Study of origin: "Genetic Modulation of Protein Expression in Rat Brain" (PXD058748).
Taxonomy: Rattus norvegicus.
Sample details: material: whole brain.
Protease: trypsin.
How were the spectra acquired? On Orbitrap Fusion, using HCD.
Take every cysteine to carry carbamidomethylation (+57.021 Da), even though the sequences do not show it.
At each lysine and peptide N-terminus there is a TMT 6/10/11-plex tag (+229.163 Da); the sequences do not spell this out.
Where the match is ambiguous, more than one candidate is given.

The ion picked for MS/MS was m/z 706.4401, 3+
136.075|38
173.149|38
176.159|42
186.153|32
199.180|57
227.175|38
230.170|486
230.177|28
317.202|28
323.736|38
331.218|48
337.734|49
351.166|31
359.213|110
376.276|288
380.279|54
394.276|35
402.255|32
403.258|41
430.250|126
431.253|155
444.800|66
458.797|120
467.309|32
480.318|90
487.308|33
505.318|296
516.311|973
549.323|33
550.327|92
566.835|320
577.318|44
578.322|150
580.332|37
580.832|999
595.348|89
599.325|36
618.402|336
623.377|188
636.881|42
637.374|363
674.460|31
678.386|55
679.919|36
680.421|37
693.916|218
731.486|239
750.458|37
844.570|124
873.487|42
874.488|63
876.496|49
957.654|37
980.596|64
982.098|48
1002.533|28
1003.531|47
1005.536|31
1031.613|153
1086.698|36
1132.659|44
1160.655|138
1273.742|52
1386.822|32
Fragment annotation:
- y(1)+ +K, 376.276
- y(2)+ +E, 505.318
- y(3)+ +L, 618.402
- y(4)+ +L, 731.486
- y(5)+ +L, 844.570
- y(6)+ +I, 957.654
- y(7)+ +E, 1086.698
- b(1)+ +S, 317.202
- b(2)+ +K, 674.460
- b(2)++, 337.734
- b(3)++ +L, 394.276
- b(4)++ +E, 458.797
- b(5)+ +D, 1031.613
- b(5)++, 516.311
- b(6)+ +E, 1160.655
- b(6)++, 580.832
- b(7)+ +I, 1273.742
- b(7)++, 637.374
- b(8)+ +L, 1386.822
- b(8)++, 693.916
- b(9)++ +L, 750.458
- y(2)-H2O+, 487.308
- a(6)+, 1132.659
- internal-IL-CO, 199.180
- internal-IL, 227.175
- tag ion, 230.170
Plausible peptides: {"SKLEDEILLLEK": 0.99}
Modifications: only the fixed ones | Error: +1.0 ppm | Explained intensity: 67% | Bonds covered: 11 of 11 | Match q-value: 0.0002 | Source protein: Melanoma inhibitory activity protein 2 (Mia2, A0A8I5ZSK4) | Organism: Rattus norvegicus